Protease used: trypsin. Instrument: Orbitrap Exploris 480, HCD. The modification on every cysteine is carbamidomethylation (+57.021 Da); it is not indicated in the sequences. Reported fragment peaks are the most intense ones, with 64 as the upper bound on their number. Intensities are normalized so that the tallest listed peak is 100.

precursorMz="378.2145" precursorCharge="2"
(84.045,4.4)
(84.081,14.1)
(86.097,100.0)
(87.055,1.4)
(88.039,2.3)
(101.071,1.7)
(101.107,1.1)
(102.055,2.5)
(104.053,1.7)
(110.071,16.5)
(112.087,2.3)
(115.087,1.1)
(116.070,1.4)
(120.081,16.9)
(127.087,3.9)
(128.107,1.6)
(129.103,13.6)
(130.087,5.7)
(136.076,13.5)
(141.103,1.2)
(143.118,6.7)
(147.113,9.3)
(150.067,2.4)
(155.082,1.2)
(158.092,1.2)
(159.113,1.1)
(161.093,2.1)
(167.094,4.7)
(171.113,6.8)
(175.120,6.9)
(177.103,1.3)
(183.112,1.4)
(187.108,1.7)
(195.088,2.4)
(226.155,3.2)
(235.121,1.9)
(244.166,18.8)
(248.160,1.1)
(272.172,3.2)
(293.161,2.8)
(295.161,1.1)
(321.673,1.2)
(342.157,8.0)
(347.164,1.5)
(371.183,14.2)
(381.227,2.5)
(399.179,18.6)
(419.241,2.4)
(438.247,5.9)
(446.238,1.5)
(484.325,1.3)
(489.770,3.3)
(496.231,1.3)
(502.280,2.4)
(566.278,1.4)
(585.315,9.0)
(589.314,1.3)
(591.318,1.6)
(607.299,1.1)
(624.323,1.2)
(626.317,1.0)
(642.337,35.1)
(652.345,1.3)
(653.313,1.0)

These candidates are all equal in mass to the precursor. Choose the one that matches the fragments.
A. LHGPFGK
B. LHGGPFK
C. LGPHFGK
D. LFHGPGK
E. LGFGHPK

Final answer: E, LGFGHPK.

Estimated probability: 99%
What each peak is: imm(K-NH3) 84.081; imm(L/I) 86.097; imm(K) 101.107; imm(H) 110.071; imm(F) 120.081; y1-H2O 129.103; y1-NH3 130.087; a2 143.118; y1 147.113; GH-CO internal 167.094; b2 171.113; GH internal 195.088; y2-H2O 226.155; HP internal 235.121; y2 244.166; y5^2 293.161; y6^2 321.673; FGH internal 342.157; y3 381.227; GFGH internal 399.179; y4 438.247; y5 585.315; y6 642.337